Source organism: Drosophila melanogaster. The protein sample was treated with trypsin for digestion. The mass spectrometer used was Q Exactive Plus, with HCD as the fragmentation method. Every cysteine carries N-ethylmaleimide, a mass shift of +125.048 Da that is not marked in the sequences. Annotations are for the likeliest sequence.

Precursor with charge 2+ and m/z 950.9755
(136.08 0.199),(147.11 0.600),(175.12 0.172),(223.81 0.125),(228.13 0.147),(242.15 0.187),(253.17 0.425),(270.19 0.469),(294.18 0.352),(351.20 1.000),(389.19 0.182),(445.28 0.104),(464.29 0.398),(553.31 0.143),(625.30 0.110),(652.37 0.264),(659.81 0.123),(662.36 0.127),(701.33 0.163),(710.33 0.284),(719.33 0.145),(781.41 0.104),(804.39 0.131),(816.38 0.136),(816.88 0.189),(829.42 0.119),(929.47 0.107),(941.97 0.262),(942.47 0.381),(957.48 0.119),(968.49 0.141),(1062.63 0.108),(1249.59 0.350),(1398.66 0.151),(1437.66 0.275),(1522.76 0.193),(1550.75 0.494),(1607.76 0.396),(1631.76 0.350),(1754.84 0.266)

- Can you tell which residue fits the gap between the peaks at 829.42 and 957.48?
  Between the peaks lies a gap of 128.06, matching glutamine (Q), for which the residue mass is 128.06.

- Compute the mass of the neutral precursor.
  Mass (neutral) 1899.936 Da, computed as (m/z − 1.00728) × 2.

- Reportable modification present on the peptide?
  No modification to report.

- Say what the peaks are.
  351.20 → y3
147.11 → y1
1550.75 → b13
270.19 → b2
253.17 → b2-NH3
464.29 → y4
1607.76 → b14
942.47 → p-NH3++
294.18 → y2
1249.59 → b10
1631.76 → y14
710.33 → b12-H2O++
1437.66 → b12
1754.84 → b15
652.37 → y6
941.97 → p-H2O++
136.08 → immonium Y
1522.76 → a13
816.88 → y14++ isotope
719.33 → b12++
553.31 → b5
816.38 → y14++
804.39 → b14++
659.81 → b11-H2O++
957.48 → b8
829.42 → b7
625.30 → b10++
781.41 → y7

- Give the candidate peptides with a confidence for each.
  1) IRPGEFEQYESTIGFK | firm

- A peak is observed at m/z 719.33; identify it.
  That's b12++ at m/z 719.33, in other words the first 12 residues (IRPGEFEQYEST), charge 2+.

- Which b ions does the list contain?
  b2, b5, b7, b8, b10, b12, b13, b14 and b15.